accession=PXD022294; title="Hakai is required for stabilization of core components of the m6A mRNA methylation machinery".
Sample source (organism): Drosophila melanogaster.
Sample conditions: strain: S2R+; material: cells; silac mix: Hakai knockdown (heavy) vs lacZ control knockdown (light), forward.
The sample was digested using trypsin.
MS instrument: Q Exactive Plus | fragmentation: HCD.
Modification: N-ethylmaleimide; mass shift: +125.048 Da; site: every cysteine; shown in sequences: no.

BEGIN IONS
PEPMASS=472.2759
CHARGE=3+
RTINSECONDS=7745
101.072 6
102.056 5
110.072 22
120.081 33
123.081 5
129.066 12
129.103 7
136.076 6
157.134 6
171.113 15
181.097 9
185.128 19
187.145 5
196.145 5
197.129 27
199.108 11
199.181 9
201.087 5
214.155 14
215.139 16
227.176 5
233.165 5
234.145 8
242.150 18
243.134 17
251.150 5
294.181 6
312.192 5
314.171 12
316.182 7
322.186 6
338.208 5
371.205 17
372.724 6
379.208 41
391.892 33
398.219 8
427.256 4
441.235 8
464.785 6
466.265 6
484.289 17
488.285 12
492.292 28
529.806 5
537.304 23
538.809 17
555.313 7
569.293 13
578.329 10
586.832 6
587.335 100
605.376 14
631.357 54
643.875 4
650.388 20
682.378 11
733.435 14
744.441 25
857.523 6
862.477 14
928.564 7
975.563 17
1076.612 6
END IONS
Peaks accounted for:
587.34: y10(2+)
379.21: y3
391.89: y10(3+)
492.29: y4
197.13: int. TL-H2O
110.07: imm H
185.13: y1
242.15: b3
975.56: y8
243.13: int. LE
538.81: y9(2+)
215.14: int. TL
171.11: int. GL
733.44: y6
862.48: y7
605.38: y5
214.16: a3
569.29: int. PTLEQ
129.07: b2
488.29: y8(2+)
199.11: int. PT
682.38: b7
578.33: y10-H2O(2+)
181.10: int. PT-H2O
199.18: int. LL-CO
441.24: int. PTLE
101.07: a2
1076.61: y9
322.19: y2
294.18: int. LPT-H2O
466.27: prec-H2O(3+)
102.06: imm E
312.19: int. LPT
529.81: y9-H2O(2+)
187.15: int. TL-CO
227.18: int. LL
643.88: y11(2+)
Leading candidate: AGLPTLEQLLGHR[+10.0083], high
Chemical formula: C56[13C]6H105N15[15N]4O18 | Calculated monoisotopic mass: 1413.7968 Da | Error: +6.4 ppm | Intensity explained: 65% | Bond coverage: 11 of 12 | Neutral mass: 1413.806 Da